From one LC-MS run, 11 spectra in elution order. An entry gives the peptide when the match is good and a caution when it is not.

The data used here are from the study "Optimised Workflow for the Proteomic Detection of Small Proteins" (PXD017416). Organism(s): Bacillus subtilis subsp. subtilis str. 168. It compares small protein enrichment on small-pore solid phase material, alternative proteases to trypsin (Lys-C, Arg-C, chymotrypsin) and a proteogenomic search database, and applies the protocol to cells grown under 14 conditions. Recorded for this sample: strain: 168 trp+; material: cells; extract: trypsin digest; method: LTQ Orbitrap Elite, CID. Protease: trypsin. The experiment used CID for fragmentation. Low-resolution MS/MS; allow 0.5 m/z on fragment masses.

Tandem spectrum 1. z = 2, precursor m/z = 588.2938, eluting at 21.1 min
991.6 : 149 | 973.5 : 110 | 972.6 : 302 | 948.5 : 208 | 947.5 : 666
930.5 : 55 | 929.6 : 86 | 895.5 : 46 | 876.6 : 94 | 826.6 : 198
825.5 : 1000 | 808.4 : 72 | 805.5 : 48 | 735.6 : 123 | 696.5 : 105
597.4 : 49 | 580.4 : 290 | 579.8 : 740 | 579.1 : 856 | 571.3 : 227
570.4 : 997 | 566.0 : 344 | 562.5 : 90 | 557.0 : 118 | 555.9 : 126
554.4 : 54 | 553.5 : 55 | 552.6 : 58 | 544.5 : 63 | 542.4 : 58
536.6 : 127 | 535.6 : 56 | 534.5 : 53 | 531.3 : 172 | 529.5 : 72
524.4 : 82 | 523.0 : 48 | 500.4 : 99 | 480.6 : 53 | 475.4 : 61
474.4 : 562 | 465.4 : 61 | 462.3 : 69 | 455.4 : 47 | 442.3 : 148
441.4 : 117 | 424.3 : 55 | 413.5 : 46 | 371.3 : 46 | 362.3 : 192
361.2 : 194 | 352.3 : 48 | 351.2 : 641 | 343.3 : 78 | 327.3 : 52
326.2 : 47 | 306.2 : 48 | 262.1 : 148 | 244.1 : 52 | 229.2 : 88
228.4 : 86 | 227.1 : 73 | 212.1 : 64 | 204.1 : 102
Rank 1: no confident match

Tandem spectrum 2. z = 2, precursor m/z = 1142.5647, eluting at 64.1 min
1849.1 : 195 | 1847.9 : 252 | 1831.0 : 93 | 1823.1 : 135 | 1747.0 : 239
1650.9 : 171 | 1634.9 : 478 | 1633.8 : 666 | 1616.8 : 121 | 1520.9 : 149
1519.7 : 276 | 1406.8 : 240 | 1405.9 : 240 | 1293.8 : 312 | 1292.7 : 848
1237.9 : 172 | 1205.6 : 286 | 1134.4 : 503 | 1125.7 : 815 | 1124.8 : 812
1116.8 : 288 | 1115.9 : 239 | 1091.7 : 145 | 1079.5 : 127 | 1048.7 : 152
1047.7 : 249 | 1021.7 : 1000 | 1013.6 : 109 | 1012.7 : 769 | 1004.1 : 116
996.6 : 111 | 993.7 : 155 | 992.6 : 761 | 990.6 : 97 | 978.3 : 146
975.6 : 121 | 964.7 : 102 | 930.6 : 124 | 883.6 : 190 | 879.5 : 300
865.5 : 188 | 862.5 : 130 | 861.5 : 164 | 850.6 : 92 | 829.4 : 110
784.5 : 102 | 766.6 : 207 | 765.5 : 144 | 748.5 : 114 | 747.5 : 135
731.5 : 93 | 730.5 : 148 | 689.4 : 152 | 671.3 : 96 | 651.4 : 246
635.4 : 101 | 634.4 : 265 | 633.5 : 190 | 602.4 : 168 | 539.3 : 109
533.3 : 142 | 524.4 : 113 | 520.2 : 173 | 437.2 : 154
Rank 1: (cam)-LEHTINNLSASGENLTAAESR
Posterior probability: 60%
Lower-ranked matches: LEH(cam)TINNLSASGENLTAAESR 15%
Peaks accounted for, assuming the first: 533.3 (y5); 634.4 (y6 +T); 990.6 (y9 +ENL); 1047.7 (y10 +G); 524.4 (y10++); 1134.4 (y11 +S); 1205.6 (y12 +A); 1292.7 (y13 +S); 1405.9 (y14 +L); 1519.7 (y15 +N); 1633.8 (y16 +N); 1747.0 (y17 +I); 1847.9 (y18 +T); 437.2 (b3 +(cam)-LEH); 651.4 (b5 +TI); 765.5 (b6 +N); 879.5 (b7 +N); 992.6 (b8 +L); 1079.5 (b9 +S); 1650.9 (b15); 1823.1 (b17 +TA); 730.5 (y7-NH3); 1616.8 (y16-NH3); 520.2 (b4-H2O); 633.5 (b5-H2O); 975.6 (b8-NH3); 747.5 (y7 or b6-H2O); 861.5 (y8 or b7-H2O); 635.4 (y6 13C); 993.7 (b8 13C); 1048.7 (y10 13C); 1293.8 (y13 13C); 1520.9 (y15 13C); 1634.9 (y16 13C); 1849.1 (y18 13C)

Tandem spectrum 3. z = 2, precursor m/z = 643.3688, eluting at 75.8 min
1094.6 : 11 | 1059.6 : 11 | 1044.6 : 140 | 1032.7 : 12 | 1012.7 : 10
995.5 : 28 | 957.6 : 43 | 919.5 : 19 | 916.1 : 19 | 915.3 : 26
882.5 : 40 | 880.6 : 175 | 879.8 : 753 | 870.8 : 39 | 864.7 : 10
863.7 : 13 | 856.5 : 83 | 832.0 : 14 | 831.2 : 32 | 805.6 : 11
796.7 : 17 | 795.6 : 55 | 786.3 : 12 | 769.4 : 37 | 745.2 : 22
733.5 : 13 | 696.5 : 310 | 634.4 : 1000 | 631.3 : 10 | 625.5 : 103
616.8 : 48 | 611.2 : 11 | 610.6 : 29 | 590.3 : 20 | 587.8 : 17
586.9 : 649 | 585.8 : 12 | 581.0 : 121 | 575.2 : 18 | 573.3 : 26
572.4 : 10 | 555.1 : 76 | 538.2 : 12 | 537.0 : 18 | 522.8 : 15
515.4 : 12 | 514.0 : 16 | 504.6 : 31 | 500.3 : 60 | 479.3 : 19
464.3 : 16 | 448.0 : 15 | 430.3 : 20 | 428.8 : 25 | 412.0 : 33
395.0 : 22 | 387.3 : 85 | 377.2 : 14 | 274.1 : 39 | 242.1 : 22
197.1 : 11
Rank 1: QLSTC(cam)PVLIVR
Posterior probability: 99%
Matched intensity: 43%
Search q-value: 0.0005
Source protein: Universal stress protein YxiE (yxiE, P42297)
Location: 138-148
Taxon: Bacillus subtilis
Residues the ladder does not order: Q1-L2, P6-V7, V10-R11
Peaks accounted for: 274.1 (y2 +VR); 387.3 (y3 +I); 500.3 (y4 +L); 696.5 (y6 +PV); 856.5 (y7 +C(cam)); 428.8 (y7++); 957.6 (y8 +T); 1044.6 (y9 +S); 242.1 (b2 +QL); 590.3 (b5 +STC(cam)); 573.3 (b5-NH3); 769.4 (b7-NH3); 882.5 (b8-NH3); 995.5 (b9-NH3); 634.4 (precursor-H2O++)

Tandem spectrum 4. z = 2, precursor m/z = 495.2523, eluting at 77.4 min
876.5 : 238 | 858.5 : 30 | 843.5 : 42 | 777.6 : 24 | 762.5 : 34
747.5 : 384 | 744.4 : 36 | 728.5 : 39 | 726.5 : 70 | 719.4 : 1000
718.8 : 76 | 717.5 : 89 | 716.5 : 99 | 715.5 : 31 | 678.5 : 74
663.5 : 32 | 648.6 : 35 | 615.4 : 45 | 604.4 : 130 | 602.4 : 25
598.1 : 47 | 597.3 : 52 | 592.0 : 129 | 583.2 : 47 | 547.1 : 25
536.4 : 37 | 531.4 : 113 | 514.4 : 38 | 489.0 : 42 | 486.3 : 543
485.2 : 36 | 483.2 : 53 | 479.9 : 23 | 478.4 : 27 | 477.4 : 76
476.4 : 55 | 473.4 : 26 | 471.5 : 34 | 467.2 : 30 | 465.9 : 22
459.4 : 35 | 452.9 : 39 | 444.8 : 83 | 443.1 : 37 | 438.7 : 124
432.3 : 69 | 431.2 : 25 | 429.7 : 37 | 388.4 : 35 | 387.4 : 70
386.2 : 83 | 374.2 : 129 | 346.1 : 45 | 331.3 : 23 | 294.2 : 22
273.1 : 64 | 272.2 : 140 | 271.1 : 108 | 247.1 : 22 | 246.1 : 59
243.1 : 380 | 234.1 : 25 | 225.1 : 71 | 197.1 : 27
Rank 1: no reliable match

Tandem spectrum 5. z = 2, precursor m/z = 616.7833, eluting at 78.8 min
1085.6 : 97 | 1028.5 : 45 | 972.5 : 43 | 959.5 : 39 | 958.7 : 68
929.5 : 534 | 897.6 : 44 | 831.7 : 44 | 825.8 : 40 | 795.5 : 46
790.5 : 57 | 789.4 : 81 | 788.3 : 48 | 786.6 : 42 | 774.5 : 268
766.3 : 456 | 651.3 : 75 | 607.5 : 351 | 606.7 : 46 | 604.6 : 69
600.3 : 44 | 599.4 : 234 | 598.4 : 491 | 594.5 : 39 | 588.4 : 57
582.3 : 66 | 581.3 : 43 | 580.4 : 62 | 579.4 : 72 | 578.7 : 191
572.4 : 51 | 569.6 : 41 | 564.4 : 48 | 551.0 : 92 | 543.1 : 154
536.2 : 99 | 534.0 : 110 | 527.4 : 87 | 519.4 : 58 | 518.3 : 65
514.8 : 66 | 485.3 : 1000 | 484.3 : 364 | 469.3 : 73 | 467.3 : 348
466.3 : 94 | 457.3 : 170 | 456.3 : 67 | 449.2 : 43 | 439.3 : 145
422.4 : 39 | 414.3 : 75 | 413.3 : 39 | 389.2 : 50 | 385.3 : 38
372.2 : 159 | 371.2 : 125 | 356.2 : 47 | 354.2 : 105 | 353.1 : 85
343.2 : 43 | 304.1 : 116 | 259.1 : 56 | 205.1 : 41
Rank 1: FGVYN(deam)DFGANK
Posterior probability: 99%
Matched intensity: 39%
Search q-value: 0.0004
Source protein: Chaperone protein HtpG (htpG, P46208)
Location: 389-399
Taxon: Bacillus subtilis
Residues the ladder does not order: G8-A9, N10-K11
Peaks accounted for: 389.2 (y4); 536.2 (y5 +F); 651.3 (y6 +D); 766.3 (y7 +N(deam)); 929.5 (y8 +Y); 1028.5 (y9 +V); 514.8 (y9++); 1085.6 (y10 +G); 543.1 (y10++); 205.1 (b2 +FG); 304.1 (b3 +V); 467.3 (b4 +Y); 582.3 (b5 +N(deam)); 972.5 (b9); 371.2 (y4-H2O); 372.2 (y4-NH3); 518.3 (y5-H2O); 449.2 (b4-H2O); 564.4 (b5-H2O); 439.3 (a4); 607.5 (precursor-H2O++)

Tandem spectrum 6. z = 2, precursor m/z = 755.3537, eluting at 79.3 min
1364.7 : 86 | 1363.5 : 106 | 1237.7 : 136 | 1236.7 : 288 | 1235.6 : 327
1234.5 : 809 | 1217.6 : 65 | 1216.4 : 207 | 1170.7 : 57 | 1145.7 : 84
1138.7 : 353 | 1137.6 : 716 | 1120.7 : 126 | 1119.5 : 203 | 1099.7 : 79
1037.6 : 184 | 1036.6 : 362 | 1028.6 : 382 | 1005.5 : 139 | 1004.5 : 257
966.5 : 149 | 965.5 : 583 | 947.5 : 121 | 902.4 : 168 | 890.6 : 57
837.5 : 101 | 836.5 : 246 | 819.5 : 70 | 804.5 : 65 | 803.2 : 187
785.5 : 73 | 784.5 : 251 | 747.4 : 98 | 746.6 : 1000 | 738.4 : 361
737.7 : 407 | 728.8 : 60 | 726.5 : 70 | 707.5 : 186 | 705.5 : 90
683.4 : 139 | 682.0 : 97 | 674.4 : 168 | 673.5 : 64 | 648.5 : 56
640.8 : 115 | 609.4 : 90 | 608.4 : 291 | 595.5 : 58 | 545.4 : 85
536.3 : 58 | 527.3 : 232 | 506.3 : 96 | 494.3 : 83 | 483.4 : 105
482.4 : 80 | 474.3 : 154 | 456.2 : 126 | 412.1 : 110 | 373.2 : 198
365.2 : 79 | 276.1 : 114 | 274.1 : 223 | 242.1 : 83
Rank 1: (cam)-TDVTAEEVNEAFK
Posterior probability: 70%
Peaks accounted for: 365.2 (y3 +AFK); 494.3 (y4 +E); 608.4 (y5 +N); 707.5 (y6 +V); 836.5 (y7 +E); 965.5 (y8 +E); 483.4 (y8++); 1036.6 (y9 +A); 1137.6 (y10 +T); 1236.7 (y11 +V); 274.1 (b2 +(cam)-TD); 373.2 (b3 +V); 474.3 (b4 +T); 545.4 (b5 +A); 674.4 (b6 +E); 902.4 (b8 +EV); 1145.7 (b10 +NE); 1363.5 (b12 +AF); 819.5 (y7-NH3); 947.5 (y8-H2O); 456.2 (b4-H2O); 527.3 (b5-H2O); 746.6 (precursor-H2O++); 609.4 (y5 13C); 837.5 (y7 13C); 966.5 (y8 13C); 1037.6 (y9 13C); 1138.7 (y10 13C); 1237.7 (y11 13C); 1364.7 (b12 13C)

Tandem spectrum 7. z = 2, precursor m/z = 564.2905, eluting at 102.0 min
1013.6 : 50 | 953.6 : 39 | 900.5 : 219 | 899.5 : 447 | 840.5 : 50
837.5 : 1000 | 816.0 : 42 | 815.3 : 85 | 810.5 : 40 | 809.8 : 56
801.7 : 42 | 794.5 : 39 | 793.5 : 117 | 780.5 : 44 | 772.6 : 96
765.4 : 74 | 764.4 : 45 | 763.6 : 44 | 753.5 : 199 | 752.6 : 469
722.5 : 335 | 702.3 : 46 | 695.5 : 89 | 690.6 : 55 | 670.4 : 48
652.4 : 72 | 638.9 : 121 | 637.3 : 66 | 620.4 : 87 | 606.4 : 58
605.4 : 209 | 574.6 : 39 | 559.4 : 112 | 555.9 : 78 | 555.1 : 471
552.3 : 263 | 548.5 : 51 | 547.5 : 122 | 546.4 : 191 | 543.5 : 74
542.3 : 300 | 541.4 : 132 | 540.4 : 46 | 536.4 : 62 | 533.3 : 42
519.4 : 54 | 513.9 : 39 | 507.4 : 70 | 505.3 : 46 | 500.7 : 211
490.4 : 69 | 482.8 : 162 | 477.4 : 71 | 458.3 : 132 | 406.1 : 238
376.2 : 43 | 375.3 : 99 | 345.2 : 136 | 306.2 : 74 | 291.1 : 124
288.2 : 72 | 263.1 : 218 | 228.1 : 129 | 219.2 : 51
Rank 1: (+26)-TYDYTIGIR
Posterior probability: 75%
Peaks accounted for: 288.2 (y2 +IR); 345.2 (y3 +G); 458.3 (y4 +I); 559.4 (y5 +T); 722.5 (y6 +Y); 837.5 (y7 +D); 500.7 (y8++ +Y); 291.1 (b2 +(+26)-TY); 406.1 (b3 +D); 670.4 (b5 +YT); 840.5 (b7 +IG); 953.6 (b8 +I); 541.4 (y5-H2O); 542.3 (y5-NH3); 765.4 (b6-H2O); 263.1 (a2); 555.1 (precursor-H2O++); 543.5 (y5-NH3 13C)

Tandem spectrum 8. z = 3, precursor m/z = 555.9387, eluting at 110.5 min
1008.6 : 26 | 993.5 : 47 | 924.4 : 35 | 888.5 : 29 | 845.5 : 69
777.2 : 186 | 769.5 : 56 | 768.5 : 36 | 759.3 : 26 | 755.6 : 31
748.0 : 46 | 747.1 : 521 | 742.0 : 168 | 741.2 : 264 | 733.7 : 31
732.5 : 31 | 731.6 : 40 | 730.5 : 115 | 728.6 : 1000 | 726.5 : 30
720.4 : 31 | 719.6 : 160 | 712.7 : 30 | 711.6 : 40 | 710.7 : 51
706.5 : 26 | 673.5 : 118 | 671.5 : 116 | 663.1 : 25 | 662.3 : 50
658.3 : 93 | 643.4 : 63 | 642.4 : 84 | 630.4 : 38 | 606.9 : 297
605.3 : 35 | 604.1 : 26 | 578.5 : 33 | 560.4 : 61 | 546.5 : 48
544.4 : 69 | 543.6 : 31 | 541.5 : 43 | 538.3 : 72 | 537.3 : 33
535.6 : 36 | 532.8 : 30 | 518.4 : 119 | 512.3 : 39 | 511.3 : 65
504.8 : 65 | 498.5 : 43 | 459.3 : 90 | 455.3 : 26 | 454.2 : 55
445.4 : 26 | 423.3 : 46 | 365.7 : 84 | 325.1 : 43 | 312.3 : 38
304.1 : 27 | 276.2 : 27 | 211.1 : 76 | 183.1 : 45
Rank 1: (+26)-LANEGFYDGLTFHR
Posterior probability: 85%
Matched intensity: 49%
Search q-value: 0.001
Source protein: Peptidyl-prolyl cis-trans isomerase B (ppiB, P35137)
Location: 33-46
Taxon: Bacillus subtilis
Residues the ladder does not order: L1-A2, H13-R14
Peaks accounted for: 312.3 (y2 +HR); 459.3 (y3 +F); 560.4 (y4 +T); 673.5 (y5 +L); 730.5 (y6 +G); 365.7 (y6++); 845.5 (y7 +D); 423.3 (y7++); 1008.6 (y8 +Y); 504.8 (y8++); 606.9 (y10++ +GF); 671.5 (y11++ +E); 728.6 (y12++ +N); 211.1 (b2 +(+26)-LA); 325.1 (b3 +N); 511.3 (b5 +EG); 658.3 (b6 +F); 993.5 (b9 +YDG); 719.6 (y12-H2O++); 731.6 (y6 13C)

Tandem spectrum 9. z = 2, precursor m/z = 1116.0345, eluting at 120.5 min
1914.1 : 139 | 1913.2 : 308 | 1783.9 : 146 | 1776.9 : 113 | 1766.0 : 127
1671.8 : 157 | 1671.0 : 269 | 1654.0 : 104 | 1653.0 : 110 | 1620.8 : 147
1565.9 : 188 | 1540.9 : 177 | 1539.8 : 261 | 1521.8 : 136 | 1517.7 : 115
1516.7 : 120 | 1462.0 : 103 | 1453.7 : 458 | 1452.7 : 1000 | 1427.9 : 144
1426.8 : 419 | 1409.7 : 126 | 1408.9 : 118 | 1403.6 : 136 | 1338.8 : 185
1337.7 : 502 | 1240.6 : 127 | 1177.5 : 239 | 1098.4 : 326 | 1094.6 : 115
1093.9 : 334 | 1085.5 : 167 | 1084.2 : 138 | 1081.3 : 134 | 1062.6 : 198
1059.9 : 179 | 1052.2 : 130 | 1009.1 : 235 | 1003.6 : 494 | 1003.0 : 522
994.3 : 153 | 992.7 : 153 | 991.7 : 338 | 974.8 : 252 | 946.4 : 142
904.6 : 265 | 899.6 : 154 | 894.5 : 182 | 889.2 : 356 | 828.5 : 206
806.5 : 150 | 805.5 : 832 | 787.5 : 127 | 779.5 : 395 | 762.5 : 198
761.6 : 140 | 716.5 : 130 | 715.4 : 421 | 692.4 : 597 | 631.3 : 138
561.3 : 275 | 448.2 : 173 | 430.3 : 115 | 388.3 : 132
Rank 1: LLGGGGPNIDC(cam)DASVLMLEN(deam)GK
Posterior probability: 90%
Matched intensity: 69%
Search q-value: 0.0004
Source protein: Stress response protein SCP2 (yceC, P81100)
Location: 42-63
Taxon: Bacillus subtilis
Residues the ladder does not order: P7-N8, C11-D12, N20-K22
Peaks accounted for: 448.2 (y4); 561.3 (y5 +L); 692.4 (y6 +M); 805.5 (y7 +L); 904.6 (y8 +V); 991.7 (y9 +S); 1062.6 (y10 +A); 1337.7 (y12 +C(cam)D); 1452.7 (y13 +D); 1565.9 (y14 +I); 1776.9 (y16 +PN); 889.2 (y16++); 974.8 (y19++ +GGG); 1003.0 (y20++ +G); 1059.9 (y21++ +L); 779.5 (b9); 894.5 (b10 +D); 1240.6 (b13 +C(cam)DA); 1426.8 (b15 +SV); 1539.8 (b16 +L); 1671.0 (b17 +M); 1783.9 (b18 +L); 1913.2 (b19 +E); 430.3 (y4-H2O); 787.5 (y7-H2O); 761.6 (b9-H2O); 762.5 (b9-NH3); 1409.7 (b15-NH3); 1521.8 (b16-H2O); 1766.0 (b18-H2O); 806.5 (y7 13C); 992.7 (y9 13C); 1338.8 (y12 13C); 1427.9 (b15 13C); 1453.7 (y13 13C); 1540.9 (b16 13C); 1671.8 (b17 13C); 1914.1 (b19 13C)

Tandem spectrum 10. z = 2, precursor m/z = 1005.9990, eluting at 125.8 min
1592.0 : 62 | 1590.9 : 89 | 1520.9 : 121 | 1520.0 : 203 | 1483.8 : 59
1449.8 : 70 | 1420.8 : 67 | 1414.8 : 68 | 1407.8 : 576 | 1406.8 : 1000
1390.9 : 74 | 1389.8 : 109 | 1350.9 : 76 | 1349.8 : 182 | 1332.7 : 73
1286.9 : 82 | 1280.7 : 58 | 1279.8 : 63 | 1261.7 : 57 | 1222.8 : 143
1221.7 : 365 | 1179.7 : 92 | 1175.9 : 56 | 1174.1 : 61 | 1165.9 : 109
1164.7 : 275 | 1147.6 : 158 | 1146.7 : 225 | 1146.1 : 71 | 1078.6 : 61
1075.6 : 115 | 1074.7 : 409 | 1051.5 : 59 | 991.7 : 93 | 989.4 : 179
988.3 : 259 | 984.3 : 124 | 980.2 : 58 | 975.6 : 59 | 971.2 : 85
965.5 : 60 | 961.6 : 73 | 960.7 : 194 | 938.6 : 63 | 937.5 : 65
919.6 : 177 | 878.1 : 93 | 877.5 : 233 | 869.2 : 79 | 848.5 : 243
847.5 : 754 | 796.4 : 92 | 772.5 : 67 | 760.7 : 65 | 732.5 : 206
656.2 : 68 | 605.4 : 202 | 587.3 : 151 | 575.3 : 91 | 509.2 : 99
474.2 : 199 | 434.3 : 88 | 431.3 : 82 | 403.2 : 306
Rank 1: EQYAIGQFNIN(deam)GLQWTK
Posterior probability: 99%
Matched intensity: 79%
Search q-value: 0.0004
Source protein: 6-phospho-5-dehydro-2-deoxy-D-gluconate aldolase (iolJ, P42420)
Location: 16-32
Taxon: Bacillus subtilis
Residues the ladder does not order: E1-Q2, G12-L13, W15-K17
Peaks accounted for: 434.3 (y3 +WTK); 732.5 (y6 +GLQ); 847.5 (y7 +N(deam)); 960.7 (y8 +I); 1074.7 (y9 +N); 1221.7 (y10 +F); 1349.8 (y11 +Q); 1406.8 (y12 +G); 1520.0 (y13 +I); 760.7 (y13++); 1590.9 (y14 +A); 796.4 (y14++); 877.5 (y15++ +Y); 605.4 (b5); 937.5 (b8 +GQF); 1051.5 (b9 +N); 1164.7 (b10 +I); 1279.8 (b11 +N(deam)); 1449.8 (b13 +GL); 1332.7 (y11-NH3); 1389.8 (y12-NH3); 403.2 (b3-H2O); 474.2 (b4-H2O); 587.3 (b5-H2O); 772.5 (b7-H2O); 919.6 (b8-H2O); 1146.7 (b10-H2O); 1261.7 (b11-H2O); 848.5 (y7 13C); 961.6 (y8 13C); 1075.6 (y9 13C); 1147.6 (b10-H2O 13C); 1165.9 (b10 13C); 1222.8 (y10 13C); 1280.7 (b11 13C); 1350.9 (y11 13C); 1390.9 (y12-NH3 13C); 1407.8 (y12 13C); 1520.9 (y13 13C); 1592.0 (y14 13C)

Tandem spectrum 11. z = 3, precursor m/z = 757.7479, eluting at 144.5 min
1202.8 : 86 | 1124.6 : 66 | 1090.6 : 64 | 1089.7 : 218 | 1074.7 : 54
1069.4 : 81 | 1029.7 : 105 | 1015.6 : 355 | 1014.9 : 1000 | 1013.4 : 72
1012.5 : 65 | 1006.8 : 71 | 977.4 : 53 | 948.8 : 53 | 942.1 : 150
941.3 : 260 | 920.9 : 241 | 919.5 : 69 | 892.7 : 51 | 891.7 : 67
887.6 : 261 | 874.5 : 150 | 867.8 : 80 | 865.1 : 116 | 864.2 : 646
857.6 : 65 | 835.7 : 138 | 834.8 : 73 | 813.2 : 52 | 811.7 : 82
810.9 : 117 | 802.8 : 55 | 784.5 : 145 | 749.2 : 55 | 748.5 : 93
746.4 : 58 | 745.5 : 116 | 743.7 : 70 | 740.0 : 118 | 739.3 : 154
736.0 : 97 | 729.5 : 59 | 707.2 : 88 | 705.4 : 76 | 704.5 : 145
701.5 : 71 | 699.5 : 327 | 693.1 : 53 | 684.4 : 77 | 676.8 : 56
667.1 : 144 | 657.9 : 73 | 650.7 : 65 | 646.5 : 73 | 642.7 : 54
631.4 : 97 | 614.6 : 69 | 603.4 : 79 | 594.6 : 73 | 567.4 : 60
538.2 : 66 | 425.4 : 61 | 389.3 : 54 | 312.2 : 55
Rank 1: (cam)-GVEFLTGLPVTNVEGNVIDLK
Posterior probability: 35%
Peaks accounted for: 701.5 (y6); 887.6 (y8 +EG); 699.5 (y13++); 784.5 (y15++ +GL); 891.7 (y17++ +LT); 1029.7 (y19++ +EF); 603.4 (b5); 704.5 (b6 +T); 874.5 (b8 +GL); 693.1 (b13++); 1006.8 (b19++); 748.5 (b14-H2O++); 705.4 (b6 13C)